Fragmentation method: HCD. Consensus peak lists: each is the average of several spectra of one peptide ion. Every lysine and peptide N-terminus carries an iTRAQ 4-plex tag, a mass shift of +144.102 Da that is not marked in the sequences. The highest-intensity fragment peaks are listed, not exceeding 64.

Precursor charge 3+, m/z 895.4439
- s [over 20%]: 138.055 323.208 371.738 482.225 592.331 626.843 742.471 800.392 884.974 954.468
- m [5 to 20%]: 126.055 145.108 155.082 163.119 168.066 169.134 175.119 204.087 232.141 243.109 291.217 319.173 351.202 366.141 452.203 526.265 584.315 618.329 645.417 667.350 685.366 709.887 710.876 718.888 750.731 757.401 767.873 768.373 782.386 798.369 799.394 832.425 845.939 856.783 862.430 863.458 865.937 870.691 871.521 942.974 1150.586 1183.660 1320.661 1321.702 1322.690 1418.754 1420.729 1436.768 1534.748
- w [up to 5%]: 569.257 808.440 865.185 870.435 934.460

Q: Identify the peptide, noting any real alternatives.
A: SSPPATDPGPVPSS(ph)PSQEPPTKR (confidence 95%)

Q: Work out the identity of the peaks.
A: cleaved tag at 145.108 | internal-PG at 155.082 | y1+ at 175.119 | b1+ at 232.141 | b2+ at 319.173 | y4++ at 323.208 | internal-PGPV at 351.202 | y5++ at 371.738 | internal-PPATD at 482.225 | b5+ at 584.315 | y9++ at 592.331 | y10-H3PO4++ at 626.843 | y4+ at 645.417 | b6-H2O+ at 667.350 | b6+ at 685.366 | y12-H3PO4++ at 718.888 | y5+ at 742.471 | y12++ at 767.873 | y12++ 13C at 768.373 | b7-H2O+ at 782.386 | b7+ at 800.392 | y14++ at 865.937 | y6+ at 871.521 | y16-NH3++ at 934.460 | y16++ at 942.974 | b9+ at 954.468 | b11+ at 1150.586 | y9+ at 1183.660 | y12-H3PO4+ at 1436.768 | y12+ at 1534.748